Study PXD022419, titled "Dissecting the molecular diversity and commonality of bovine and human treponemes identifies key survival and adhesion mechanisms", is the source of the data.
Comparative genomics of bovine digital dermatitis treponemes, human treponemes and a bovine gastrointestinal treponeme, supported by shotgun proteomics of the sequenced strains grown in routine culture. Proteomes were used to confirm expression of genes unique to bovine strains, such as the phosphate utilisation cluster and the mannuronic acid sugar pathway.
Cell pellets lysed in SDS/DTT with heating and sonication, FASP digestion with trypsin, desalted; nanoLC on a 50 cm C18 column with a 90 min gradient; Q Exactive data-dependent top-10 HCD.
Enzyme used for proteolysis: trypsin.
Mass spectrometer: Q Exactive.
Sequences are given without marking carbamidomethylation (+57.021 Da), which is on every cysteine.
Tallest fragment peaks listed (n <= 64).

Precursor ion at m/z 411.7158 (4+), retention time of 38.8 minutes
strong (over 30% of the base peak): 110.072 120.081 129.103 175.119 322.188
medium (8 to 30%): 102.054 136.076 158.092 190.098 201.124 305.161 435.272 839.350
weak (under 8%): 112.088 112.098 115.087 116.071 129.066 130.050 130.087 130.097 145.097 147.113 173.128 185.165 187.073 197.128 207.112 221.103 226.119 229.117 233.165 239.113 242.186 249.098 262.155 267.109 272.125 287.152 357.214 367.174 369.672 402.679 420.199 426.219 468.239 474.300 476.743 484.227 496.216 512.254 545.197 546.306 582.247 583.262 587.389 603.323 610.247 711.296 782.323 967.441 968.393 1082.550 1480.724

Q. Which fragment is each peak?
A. y1 +R (175.119); y2 +F (322.188); y3 +I (435.272); b2 +IK (242.186); b3 +D (357.214); b7 2+ (426.219); b8 2+ +T (476.743); b9 2+ +A (512.254); y1-NH3 (158.092); y2-NH3 (305.161); y4-H2O (546.306); y5-H2O (603.323); int AG (129.066); int GE (187.073); int DL-CO (201.124); int HT-H2O (221.103); int DL (229.117); int HT (239.113); int EH-H2O (249.098); int EH (267.109); int HTAG (367.174); immonium E (102.054); immonium H (110.072); immonium R-NH3 (112.088); immonium F (120.081)

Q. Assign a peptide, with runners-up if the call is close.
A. {"IKDLDEHTAGEIFR": "confident, 98%"}

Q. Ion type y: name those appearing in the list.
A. y1, y2 and y3.